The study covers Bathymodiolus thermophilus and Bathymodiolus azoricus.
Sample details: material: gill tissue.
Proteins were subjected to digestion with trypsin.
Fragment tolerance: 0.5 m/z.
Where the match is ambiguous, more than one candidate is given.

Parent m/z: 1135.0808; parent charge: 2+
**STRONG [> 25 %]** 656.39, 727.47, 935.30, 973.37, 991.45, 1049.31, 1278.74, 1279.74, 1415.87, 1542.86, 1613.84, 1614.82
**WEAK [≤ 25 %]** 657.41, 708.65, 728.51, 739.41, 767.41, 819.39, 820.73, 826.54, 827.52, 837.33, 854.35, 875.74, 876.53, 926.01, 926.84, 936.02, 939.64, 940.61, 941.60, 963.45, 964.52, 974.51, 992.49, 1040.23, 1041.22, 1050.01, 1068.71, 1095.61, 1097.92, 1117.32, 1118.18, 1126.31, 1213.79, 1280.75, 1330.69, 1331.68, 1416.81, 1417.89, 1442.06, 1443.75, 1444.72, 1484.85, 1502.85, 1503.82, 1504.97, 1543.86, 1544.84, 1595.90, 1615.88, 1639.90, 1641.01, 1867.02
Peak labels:
1278.74 y12
1049.31 y19++
935.30 y17++
1279.74 y12 13C
656.39 y6
991.45 b9
1613.84 b15
727.47 y7
1415.87 y13
1614.82 b15 13C
973.37 b9-H2O
1542.86 b14
1502.85 y14
1126.31 precursor-H2O++
820.73 y15++
1416.81 y13 13C
1503.82 y14 13C
939.64 y9
1040.23 y19-H2O++
657.41 y6 13C
1543.86 b14 13C
992.49 b9 13C
854.35 b8
1443.75 b13
1330.69 b12
728.51 y7 13C
826.54 y8
940.61 y9 13C
767.41 b7
1595.90 b15-H2O
827.52 y8 13C
1068.71 y10
963.45 a9
1331.68 b12 13C
1639.90 y15
739.41 a7
1484.85 y14-H2O
837.33 b8-NH3
1444.72 b13 13C
708.65 y13++
1867.02 b18
Candidate peptides:
1. GDIDTQHSHPLEIVAPGVIDR: 99%
Molecular formula: C98H157N29O33; Theoretical neutral mass: 2268.1499 Da; Precursor mass error: -1.2 ppm; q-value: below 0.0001; Residues whose order the peaks leave open: G1-D2, I3-D4, T5-Q6, P10-L11, P16-V18, I19-R21